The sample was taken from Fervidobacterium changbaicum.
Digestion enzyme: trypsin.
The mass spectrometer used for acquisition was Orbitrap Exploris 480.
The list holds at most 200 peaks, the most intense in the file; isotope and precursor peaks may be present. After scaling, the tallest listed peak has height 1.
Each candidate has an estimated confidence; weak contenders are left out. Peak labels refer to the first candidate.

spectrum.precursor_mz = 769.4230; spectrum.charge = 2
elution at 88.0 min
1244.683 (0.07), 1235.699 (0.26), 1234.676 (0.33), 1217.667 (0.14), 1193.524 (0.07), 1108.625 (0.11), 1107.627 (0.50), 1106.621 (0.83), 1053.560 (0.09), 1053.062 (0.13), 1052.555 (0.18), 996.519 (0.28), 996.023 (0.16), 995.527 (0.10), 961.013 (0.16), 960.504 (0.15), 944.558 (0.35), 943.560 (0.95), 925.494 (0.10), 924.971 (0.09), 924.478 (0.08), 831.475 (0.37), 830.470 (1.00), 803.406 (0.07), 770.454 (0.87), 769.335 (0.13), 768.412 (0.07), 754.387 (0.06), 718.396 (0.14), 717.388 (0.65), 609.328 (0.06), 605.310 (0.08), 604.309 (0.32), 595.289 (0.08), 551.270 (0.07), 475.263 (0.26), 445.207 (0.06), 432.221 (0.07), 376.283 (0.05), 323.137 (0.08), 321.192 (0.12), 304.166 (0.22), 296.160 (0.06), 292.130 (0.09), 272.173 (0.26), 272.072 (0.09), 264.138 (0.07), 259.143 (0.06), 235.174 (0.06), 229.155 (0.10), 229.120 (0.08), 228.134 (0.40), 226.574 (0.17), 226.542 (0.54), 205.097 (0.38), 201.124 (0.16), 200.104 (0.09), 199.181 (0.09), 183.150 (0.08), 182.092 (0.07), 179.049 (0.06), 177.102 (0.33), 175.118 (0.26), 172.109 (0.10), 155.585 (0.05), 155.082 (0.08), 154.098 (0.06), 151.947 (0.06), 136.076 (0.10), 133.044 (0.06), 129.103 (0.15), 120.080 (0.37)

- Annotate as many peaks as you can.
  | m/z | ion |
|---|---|
| 175.118 | y1 |
| 475.263 | y4 |
| 604.309 | y5 |
| 717.388 | y6 |
| 830.470 | y7 |
| 943.560 | y8 |
| 1106.621 | y9 |
| 1234.676 | y10 |
| 205.097 | b2 |
| 304.166 | b3 |
| 432.221 | b4 |
| 595.289 | b5 |
| 1217.667 | y10-17 |
| 609.328 | y10-17^2 |
| 177.102 | a2 |
| 228.134 | int. VQ |
| 292.130 | int. QY |
| 120.080 | imm(F) |
| 136.076 | imm(Y) |
| 605.310 | y5 iso1 |
| 718.396 | y6 iso1 |
| 831.475 | y7 iso1 |
| 944.558 | y8 iso1 |
| 1107.627 | y9 iso1 |
| 1108.625 | y9 iso2 |

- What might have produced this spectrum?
  GFVQYIIIENSVR
Est. probability: 0.99

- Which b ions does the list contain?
  b2, b3, b4 and b5.

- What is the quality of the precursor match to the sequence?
  Calculation gives m/z 769.4223, hence an error of +0.9 ppm.

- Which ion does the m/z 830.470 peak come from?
  The identity of the m/z 830.470 peak is y7: the last 7 residues (IIENSVR), charge 1+.